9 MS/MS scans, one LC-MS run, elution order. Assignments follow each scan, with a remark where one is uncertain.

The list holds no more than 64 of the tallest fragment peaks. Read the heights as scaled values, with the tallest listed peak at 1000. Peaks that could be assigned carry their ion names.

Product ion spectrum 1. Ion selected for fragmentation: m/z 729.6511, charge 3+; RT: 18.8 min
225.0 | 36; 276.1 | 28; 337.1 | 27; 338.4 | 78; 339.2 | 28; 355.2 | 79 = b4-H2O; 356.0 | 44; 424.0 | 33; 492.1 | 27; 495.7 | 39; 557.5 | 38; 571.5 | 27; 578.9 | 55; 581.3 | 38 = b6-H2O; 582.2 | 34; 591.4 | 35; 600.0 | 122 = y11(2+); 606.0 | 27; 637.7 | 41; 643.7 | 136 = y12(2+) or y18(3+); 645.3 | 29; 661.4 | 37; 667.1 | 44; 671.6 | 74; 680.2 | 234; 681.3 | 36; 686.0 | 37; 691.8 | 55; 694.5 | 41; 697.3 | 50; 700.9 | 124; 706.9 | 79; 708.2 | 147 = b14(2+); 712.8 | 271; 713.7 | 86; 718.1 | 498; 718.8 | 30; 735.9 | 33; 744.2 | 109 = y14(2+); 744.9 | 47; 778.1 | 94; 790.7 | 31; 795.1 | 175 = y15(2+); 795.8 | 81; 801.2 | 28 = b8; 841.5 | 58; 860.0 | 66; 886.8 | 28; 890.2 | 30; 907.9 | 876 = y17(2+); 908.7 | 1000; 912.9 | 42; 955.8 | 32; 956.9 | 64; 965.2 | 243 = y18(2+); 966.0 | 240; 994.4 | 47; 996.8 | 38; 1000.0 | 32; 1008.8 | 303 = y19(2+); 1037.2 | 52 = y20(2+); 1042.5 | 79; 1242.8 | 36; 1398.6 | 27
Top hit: NGSNPETTTSGGC[+71.0371]HSPEDTPK [90%]
Protein match: Golgin subfamily A member 2 (GOLGA2, Q08379)

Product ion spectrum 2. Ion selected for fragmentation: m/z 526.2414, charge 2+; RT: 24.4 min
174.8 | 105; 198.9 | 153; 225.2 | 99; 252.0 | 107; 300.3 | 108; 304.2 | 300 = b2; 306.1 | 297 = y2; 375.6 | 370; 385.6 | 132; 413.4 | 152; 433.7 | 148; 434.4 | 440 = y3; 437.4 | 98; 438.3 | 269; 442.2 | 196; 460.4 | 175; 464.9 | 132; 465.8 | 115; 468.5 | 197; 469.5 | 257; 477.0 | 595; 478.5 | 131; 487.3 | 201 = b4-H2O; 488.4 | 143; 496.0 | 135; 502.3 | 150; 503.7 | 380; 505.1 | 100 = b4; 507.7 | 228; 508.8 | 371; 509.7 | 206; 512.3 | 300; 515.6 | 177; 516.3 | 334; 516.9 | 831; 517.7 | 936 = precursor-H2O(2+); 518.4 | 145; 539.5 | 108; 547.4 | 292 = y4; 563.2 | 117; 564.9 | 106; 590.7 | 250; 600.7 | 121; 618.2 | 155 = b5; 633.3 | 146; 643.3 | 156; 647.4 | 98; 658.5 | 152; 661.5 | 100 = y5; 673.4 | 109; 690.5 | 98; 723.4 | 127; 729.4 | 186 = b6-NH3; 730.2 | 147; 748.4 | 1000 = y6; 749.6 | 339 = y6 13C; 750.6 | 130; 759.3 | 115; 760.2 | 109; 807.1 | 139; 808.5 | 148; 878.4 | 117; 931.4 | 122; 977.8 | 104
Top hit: C[+71.0371]ESNLQMR [90%]
Protein match: Integrin alpha-3 (ITGA3, P26006)

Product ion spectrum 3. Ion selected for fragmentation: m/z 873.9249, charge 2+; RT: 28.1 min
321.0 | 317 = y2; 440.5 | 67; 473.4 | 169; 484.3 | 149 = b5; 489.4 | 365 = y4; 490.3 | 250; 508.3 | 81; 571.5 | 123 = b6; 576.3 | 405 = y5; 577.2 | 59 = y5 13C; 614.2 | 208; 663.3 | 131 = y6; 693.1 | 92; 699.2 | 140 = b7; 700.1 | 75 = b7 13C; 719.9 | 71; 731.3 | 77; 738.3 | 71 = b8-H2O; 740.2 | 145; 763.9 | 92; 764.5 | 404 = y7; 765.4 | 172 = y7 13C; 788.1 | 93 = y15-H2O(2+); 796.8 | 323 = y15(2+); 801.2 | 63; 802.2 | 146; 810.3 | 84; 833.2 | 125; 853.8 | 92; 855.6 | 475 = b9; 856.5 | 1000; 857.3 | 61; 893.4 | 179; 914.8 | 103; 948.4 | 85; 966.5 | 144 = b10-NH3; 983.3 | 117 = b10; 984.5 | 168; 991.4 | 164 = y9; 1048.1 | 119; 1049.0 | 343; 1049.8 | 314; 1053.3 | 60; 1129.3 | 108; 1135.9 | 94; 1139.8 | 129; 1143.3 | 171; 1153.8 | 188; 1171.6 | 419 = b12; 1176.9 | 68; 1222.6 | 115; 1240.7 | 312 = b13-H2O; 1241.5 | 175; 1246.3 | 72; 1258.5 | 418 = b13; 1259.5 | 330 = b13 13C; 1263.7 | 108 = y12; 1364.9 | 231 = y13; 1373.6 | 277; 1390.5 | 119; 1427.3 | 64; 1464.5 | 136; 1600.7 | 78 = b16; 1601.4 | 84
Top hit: GPEVTSQGVQTSSPAC[+71.0371]K [90%]
Protein match: Ataxin-2 (ATXN2, Q99700)

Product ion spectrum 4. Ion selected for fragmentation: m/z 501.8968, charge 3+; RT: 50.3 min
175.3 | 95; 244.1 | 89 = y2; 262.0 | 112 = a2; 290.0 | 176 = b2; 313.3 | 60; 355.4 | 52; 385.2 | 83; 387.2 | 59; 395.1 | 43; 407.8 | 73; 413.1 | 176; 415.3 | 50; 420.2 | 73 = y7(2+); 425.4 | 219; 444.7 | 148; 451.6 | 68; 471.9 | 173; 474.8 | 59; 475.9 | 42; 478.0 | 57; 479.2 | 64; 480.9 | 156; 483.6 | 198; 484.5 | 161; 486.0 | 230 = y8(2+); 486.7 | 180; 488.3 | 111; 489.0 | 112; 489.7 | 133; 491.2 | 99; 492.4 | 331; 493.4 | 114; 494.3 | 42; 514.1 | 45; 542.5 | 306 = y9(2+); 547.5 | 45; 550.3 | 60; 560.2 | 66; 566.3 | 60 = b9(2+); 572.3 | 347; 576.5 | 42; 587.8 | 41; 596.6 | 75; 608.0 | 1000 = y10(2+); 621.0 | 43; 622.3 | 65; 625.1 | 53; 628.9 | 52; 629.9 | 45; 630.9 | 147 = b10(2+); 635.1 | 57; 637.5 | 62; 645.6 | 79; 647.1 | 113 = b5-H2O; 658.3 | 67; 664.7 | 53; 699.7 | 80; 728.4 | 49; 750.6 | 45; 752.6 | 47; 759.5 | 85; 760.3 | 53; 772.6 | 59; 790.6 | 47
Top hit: DC[+71.0371]MLMSHLEEPK [90%]
Protein match: Importin-11 (IPO11, Q9UI26)

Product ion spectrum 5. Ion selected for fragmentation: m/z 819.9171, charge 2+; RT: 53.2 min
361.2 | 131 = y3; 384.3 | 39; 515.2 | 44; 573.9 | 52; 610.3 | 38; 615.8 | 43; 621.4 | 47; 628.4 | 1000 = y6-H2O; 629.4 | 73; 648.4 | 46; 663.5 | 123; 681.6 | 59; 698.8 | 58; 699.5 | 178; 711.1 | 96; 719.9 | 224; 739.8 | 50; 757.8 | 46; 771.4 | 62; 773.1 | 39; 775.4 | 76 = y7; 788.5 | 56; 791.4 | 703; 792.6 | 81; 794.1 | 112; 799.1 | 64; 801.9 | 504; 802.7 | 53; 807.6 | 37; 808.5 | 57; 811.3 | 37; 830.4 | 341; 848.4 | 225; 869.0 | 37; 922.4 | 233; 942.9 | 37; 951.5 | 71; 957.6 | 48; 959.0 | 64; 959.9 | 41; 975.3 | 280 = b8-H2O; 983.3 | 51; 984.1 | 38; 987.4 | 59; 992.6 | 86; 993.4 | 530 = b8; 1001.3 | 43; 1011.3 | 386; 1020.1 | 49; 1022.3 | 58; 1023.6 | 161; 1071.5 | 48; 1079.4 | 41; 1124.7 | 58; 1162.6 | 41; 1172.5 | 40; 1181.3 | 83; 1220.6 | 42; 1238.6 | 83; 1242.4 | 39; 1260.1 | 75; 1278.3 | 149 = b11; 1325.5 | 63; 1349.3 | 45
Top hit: EC[+71.0371]SRIFGEDGLTLK [90%]
Protein match: Solute carrier family 35 member F4 (SLC35F4, A4IF30)

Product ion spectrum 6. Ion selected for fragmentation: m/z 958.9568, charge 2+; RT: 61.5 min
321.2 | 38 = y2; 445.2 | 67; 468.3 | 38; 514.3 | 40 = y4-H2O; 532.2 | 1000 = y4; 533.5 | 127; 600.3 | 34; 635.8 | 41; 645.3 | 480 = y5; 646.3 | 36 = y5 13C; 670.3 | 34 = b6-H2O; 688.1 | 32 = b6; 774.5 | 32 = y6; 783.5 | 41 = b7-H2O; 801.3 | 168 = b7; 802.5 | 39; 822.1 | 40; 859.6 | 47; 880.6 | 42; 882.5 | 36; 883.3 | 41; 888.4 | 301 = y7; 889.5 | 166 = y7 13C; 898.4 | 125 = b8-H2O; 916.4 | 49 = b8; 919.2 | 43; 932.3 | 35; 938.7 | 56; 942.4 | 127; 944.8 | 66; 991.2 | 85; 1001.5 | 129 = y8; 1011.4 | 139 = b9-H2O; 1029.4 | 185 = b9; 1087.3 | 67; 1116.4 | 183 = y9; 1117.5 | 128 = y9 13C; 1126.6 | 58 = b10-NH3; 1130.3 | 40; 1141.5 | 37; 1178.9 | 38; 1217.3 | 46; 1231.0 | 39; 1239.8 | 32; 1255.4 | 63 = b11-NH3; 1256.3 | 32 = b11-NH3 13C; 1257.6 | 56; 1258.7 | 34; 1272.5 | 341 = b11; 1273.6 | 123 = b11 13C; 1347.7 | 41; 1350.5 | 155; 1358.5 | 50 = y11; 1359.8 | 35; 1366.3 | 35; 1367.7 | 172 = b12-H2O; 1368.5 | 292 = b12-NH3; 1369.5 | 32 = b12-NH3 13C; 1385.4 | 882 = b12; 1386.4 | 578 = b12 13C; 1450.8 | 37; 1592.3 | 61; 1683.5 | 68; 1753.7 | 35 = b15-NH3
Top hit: SDLQDELDINELPNC[+71.0371]K [90%]
Protein match: Serine/threonine-protein phosphatase 4 regulatory subunit 1 (PPP4R1, Q8TF05)

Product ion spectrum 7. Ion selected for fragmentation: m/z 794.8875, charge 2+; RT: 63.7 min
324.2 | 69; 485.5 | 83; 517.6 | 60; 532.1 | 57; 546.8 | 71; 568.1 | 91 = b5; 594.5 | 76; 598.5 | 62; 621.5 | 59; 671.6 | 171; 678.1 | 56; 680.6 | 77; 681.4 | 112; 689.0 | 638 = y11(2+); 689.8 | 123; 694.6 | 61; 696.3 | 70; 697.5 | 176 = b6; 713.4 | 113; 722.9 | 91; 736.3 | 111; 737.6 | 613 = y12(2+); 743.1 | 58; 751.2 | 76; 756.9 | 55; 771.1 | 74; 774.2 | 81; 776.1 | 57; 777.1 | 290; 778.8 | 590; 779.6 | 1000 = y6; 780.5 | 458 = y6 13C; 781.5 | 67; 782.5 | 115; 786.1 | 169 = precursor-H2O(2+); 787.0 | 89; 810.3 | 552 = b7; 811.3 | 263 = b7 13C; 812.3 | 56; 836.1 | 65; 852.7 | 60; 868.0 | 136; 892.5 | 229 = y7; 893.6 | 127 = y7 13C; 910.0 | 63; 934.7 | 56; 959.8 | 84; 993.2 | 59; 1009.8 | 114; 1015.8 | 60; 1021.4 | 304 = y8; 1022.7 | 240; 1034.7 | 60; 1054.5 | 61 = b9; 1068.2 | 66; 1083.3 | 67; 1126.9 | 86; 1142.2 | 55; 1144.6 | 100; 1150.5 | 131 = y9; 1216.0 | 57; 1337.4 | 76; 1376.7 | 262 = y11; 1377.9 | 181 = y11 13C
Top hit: DPPEEEIPFC[+71.0371]TLK [90%]
Protein match: Ubiquitin-like modifier-activating enzyme 6 (UBA6, A0AVT1)

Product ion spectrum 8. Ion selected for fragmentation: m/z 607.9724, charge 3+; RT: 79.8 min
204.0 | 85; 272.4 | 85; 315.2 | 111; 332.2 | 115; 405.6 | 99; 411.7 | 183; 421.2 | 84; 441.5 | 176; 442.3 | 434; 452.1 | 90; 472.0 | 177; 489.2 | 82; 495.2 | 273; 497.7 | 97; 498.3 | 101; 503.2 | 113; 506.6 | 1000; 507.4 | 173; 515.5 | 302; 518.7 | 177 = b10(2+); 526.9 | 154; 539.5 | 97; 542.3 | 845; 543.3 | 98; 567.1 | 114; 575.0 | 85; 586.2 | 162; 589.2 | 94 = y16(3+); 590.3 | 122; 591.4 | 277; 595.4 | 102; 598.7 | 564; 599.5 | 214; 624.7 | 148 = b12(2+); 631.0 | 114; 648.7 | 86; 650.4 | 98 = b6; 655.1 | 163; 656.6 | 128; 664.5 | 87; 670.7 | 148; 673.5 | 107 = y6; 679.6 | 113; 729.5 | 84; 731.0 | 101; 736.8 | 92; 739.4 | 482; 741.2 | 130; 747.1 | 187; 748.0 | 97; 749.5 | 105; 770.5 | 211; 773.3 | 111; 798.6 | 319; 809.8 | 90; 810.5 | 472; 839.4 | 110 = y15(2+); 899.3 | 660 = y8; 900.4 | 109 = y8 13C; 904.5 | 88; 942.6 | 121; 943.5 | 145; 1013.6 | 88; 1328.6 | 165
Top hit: GSC[+71.0371]YPATGDLLVGRADR [70%]

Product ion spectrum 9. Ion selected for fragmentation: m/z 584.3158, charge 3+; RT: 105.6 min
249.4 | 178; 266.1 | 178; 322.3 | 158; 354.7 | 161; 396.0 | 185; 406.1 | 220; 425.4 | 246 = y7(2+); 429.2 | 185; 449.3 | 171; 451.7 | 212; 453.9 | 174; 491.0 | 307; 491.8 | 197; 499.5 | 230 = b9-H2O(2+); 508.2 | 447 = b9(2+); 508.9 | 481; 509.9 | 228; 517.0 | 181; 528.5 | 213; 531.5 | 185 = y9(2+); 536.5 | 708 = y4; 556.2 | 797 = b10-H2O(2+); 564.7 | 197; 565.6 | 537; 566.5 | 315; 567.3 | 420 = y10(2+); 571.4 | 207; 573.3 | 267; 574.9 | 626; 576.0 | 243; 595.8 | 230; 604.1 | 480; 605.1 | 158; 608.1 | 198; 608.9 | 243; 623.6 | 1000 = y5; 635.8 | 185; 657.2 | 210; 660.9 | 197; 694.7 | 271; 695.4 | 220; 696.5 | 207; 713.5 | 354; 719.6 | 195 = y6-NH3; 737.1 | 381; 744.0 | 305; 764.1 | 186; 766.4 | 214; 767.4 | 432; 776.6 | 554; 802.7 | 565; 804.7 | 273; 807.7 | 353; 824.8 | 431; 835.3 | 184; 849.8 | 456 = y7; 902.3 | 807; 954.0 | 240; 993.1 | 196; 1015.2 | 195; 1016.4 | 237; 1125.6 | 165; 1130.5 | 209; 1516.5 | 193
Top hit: C[+71.0371]ALMEALVLISNQFK [90%]
Protein match: Exportin-5 (XPO5, Q9HAV4)

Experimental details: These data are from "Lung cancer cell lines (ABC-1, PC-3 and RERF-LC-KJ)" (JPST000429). Species: Homo sapiens. Sample conditions: strain: RERF-LC-KJ; material: cells; health: lung adenocarcinoma. Digested with trypsin. Run on LTQ Orbitrap, fragmented with CID. Expect fragment mass errors of up to 0.5 m/z.